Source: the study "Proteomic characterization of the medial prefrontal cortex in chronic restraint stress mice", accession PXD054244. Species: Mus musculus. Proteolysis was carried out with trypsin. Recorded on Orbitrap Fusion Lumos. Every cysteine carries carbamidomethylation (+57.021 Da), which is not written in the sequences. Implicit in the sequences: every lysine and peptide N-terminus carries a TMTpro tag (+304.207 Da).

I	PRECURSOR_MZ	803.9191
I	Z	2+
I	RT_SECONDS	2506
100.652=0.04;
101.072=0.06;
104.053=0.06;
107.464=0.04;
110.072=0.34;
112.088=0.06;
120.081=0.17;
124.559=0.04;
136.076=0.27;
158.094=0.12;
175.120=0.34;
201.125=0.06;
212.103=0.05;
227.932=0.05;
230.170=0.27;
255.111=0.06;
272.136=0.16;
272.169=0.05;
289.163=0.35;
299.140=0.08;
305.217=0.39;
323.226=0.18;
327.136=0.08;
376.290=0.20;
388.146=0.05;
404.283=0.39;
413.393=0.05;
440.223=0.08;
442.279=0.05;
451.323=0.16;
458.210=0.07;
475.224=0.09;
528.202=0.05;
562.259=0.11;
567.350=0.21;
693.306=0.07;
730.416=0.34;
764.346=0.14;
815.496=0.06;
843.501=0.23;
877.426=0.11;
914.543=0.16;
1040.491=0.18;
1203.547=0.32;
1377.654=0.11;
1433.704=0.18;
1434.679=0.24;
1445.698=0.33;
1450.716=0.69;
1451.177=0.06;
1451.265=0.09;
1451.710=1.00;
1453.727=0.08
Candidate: VYYLAMSGENR, probability 99%
Modified residues: only the fixed ones; Elemental formula: C65[13C]7H112N16[15N]2O21S; Share of listed intensity explained: 51%; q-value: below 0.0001; Protein's organism: Mus musculus; Observed mass: 1605.824 Da
Peak labels: [(104.053, "imm. M"), (112.088, "imm. R-NH3"), (136.076, "imm. Y"), (158.094, "y1-NH3"), (175.120, "y1"), (272.136, "y2-NH3"), (289.163, "y2"), (299.140, "internal YY-CO"), (305.217, "intact tag"), (327.136, "internal YY"), (376.290, "a1"), (388.146, "internal SGEN"), (404.283, "b1"), (440.223, "internal YYL"), (458.210, "y4-NH3"), (475.224, "y4"), (562.259, "y5"), (567.350, "b2"), (693.306, "y6"), (730.416, "b3"), (764.346, "y7"), (843.501, "b4"), (877.426, "y8"), (914.543, "b5"), (1040.491, "y9"), (1203.547, "y10")]